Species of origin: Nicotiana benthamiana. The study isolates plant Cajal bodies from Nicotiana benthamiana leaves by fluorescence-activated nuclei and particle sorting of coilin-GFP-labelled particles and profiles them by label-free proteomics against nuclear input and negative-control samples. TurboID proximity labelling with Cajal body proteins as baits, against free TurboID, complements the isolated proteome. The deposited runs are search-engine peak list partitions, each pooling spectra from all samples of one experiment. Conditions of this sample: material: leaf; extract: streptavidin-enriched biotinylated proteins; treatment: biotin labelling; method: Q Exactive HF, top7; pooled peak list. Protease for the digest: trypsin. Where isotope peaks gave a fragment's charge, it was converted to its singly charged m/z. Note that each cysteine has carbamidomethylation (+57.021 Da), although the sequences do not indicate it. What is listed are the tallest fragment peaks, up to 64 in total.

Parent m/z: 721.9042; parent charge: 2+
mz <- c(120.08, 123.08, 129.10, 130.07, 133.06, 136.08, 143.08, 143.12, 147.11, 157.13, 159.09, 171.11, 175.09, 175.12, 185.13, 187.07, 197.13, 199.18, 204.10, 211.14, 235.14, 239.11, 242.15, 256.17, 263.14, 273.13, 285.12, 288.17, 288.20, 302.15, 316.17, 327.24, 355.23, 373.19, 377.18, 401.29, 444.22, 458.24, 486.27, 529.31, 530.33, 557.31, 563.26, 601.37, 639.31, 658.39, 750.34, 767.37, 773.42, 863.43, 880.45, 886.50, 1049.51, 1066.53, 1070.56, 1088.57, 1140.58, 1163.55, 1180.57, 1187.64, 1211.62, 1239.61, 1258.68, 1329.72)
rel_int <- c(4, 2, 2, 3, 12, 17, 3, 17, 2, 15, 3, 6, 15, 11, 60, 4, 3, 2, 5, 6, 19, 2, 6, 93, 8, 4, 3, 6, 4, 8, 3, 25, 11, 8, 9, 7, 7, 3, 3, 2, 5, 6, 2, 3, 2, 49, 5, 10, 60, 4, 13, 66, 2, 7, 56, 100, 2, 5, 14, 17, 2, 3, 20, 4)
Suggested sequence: IAAVW(+15.99)LDGAELLR (0.85)
Calculated mass: 1441.7929 Da
Mass error: +0.6 ppm
Matched intensity: 78%
Cleavages seen: 12 of 12
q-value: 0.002
Order not shown by the fragments: none
Peak annotations: internal AA 143.08, internal AV-28 143.12, a2 157.13, Imm-W 159.09, internal AV 171.11, y1 175.12, b2 185.13, internal AAV 242.15, b3 256.17, internal W(+15.99)L-28 288.17, y2 288.20, internal VW(+15.99) 302.15, internal W(+15.99)L 316.17, a4 327.24, b4 355.23, internal AVW(+15.99) 373.19, y3 401.29, internal AAVW(+15.99) 444.22, internal AVW(+15.99)L 486.27, a5 529.31, y4 530.33, b5 557.31, y5 601.37, y6 658.39, y7 773.42, y8 886.50, y9-18 1070.56, y9 1088.57, y10 1187.64, y11 1258.68, y12 1329.72